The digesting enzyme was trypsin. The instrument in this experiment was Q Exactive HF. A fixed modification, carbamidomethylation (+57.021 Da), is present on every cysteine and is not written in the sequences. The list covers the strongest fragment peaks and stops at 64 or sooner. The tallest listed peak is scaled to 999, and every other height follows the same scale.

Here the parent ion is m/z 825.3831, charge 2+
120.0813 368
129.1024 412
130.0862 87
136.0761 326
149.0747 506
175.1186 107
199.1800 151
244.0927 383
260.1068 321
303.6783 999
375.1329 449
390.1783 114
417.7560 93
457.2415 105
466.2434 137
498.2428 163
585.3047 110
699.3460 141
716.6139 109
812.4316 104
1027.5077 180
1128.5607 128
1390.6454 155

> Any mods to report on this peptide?
No, there is none to report.

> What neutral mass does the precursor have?
In daltons, 1648.752, from (m/z − 1.00728) × 2.

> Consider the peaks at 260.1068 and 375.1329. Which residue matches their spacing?
The step is 115.0261; aspartate (D) has residue mass 115.0269 and matches it.

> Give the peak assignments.
457.2415  y3 +FYK
585.3047  y4 +Q
699.3460  y5 +N
812.4316  y6 +L
1027.5077  y8 +SQ
1128.5607  y9 +T
1390.6454  y11 +DF
260.1068  b2 +MQ
375.1329  b3 +D
129.1024  y1-H2O
130.0862  y1-NH3
244.0927  int. QD
390.1783  int. NQF
120.0813  Imm-F
136.0761  Imm-Y

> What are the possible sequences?
MQDFTSQLNQFYK, 0.99